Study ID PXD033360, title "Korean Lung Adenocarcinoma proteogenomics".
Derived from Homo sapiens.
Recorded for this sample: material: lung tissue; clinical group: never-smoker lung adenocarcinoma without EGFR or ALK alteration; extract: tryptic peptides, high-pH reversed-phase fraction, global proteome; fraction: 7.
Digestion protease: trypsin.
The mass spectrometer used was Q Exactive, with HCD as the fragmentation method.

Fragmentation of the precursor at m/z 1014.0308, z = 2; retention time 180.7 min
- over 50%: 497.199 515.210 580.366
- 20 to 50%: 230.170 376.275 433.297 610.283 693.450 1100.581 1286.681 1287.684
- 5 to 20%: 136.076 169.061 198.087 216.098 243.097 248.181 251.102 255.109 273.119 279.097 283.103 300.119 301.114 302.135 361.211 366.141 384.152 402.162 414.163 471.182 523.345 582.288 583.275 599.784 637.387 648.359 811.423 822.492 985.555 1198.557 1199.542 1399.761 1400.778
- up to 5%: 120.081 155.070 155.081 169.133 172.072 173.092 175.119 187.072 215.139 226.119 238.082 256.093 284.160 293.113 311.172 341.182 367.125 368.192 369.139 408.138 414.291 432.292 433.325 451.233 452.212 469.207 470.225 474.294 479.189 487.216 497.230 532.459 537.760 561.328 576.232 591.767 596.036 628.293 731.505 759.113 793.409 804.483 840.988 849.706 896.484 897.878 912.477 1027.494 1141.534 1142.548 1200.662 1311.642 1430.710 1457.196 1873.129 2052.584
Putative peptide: [Acetyl]-AEGNTLISVDYEIFGK[TMT6plex], 99%
Mods: acetylation on the N-terminus and a TMT 6/10/11-plex tag on K16
Elemental formula: C89[13C]4H144N19[15N]O30
Calculated monoisotopic mass: 2026.0462 Da
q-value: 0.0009
Fragment annotation:
Imm-F 120.081
Imm-Y 136.076
internal-EG-H2O 169.061
internal-GN 172.072
internal-EG 187.072
internal-NT-H2O 198.087
internal-TL 215.139
internal-NT 216.098
tag ion 230.170
b2 243.097
internal-DY-CO 251.102
internal-GNT-H2O 255.109
internal-GNT 273.119
internal-DY 279.097
internal-EGN-H2O 283.103
internal-YE 293.113
b3 300.119
internal-EGN 301.114
internal-SVD 302.135
y1 376.275
internal-EGNT 402.162
internal-DYE 408.138
b4 414.163
y2 433.297
a5 487.216
b5-H2O 497.199
b5 515.210
y3 580.366
b6-H2O 610.283
b6 628.293
y4 693.450
y5-H2O 804.483
y5 822.492
y6 985.555
y7 1100.581
y9 1286.681
y9 13C 1287.684
y10 1399.761